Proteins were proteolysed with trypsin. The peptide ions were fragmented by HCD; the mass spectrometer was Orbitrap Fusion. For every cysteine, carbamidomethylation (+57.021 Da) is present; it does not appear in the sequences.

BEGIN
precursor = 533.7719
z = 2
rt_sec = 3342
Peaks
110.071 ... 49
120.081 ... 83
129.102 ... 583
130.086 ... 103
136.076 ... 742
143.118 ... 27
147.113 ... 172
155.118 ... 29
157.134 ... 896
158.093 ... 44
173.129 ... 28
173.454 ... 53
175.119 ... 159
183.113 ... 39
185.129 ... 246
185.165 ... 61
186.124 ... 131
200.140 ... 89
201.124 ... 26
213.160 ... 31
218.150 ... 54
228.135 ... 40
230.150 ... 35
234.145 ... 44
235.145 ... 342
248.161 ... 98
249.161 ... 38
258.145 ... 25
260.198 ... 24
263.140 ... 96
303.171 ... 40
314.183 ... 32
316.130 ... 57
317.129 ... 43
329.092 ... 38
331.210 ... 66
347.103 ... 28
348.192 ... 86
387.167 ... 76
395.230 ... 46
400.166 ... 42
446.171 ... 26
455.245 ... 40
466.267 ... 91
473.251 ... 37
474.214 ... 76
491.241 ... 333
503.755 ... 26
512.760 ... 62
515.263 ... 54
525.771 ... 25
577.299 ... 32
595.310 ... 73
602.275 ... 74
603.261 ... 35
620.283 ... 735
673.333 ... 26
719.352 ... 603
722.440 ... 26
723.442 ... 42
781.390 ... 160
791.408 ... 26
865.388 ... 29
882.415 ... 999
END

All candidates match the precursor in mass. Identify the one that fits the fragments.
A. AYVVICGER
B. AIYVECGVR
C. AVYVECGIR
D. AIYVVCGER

Best fit: B

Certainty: near certain
Annotation:
m/z 136.076: Imm-Y
m/z 157.134: a2
m/z 158.093: y1-NH3
m/z 175.119: y1
m/z 185.129: b2
m/z 235.145: internal YV-CO
m/z 263.140: internal YV
m/z 314.183: y3-NH3
m/z 317.129: internal CGV
m/z 329.092: internal ECG-H2O
m/z 331.210: y3
m/z 347.103: internal ECG
m/z 348.192: b3
m/z 446.171: internal VECG
m/z 474.214: y4-NH3
m/z 491.241: y4
m/z 602.275: y5-H2O
m/z 603.261: y5-NH3
m/z 620.283: y5
m/z 719.352: y6
m/z 865.388: y7-NH3
m/z 882.415: y7